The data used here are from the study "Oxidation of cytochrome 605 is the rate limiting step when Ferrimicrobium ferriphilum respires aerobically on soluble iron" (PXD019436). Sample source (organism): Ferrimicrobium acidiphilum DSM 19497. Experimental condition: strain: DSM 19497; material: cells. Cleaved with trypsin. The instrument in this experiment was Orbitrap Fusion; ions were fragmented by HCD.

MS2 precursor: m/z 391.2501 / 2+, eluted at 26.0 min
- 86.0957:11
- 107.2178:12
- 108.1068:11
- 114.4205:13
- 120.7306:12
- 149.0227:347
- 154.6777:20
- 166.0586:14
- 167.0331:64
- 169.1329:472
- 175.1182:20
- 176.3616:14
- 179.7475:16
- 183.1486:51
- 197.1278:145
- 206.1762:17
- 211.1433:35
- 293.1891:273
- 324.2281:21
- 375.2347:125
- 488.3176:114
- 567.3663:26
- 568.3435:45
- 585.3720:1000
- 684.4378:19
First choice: PVPLLSR, probability 0.99
Modified residues: none; Theoretical neutral mass: 780.4858 Da; Share of listed intensity explained: 80%; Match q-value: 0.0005; Protein: NADH-quinone oxidoreductase subunit M (nuoM, A0A0D8FWL1); Location: 469-475; Taxon: Ferrimicrobium acidiphilum; Precursor neutral mass: 780.486 Da; Peptide ends: one end was not made by the enzyme; Order not shown by the fragments: L5-S6
Assignments: y(1) 175.1182, y(3) 375.2347, y(4) 488.3176, y(5) 585.3720, y(5)++ 293.1891, y(6) 684.4378, b(2) 197.1278, y(5)-NH3 568.3435, a(2) 169.1329, int(PL-CO) 183.1486, int(PL) 211.1433, int(PLL) 324.2281, imm L/I 86.0957